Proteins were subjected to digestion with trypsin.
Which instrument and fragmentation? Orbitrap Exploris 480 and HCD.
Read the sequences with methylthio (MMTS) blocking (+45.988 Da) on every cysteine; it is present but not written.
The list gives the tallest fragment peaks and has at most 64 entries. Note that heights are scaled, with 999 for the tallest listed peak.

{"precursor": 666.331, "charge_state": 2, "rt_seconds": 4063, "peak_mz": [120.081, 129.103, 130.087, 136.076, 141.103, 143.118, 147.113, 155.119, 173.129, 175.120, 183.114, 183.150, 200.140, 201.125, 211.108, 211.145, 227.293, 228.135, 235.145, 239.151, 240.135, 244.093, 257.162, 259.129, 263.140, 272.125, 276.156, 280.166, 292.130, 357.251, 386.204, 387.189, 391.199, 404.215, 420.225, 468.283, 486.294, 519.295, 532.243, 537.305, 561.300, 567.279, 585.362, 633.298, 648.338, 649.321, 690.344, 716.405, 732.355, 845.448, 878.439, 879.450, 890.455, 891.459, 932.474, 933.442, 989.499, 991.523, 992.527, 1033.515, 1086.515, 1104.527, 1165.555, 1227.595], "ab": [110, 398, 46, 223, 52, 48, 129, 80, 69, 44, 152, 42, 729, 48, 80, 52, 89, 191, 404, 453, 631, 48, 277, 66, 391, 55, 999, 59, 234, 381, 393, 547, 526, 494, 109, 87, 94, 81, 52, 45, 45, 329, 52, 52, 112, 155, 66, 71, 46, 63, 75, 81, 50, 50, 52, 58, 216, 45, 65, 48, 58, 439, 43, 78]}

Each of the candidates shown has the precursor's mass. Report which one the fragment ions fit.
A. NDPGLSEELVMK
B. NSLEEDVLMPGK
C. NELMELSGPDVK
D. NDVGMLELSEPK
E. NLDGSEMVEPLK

Chosen: E (NLDGSEMVEPLK). Matched b and y ions per candidate: 1 for A, 1 for B, 2 for C, 1 for D and 10 for E.

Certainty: very high
Peak identities:
200.140 → a2
1104.527 → y10
129.103 → y1-H2O
357.251 → y3
989.499 → y9
228.135 → b2
147.113 → y1
486.294 → y4
468.283 → y4-H2O
211.108 → b2-NH3
716.405 → y6
845.448 → y7
1086.515 → y10-H2O
932.474 → y8
585.362 → y5
130.087 → y1-NH3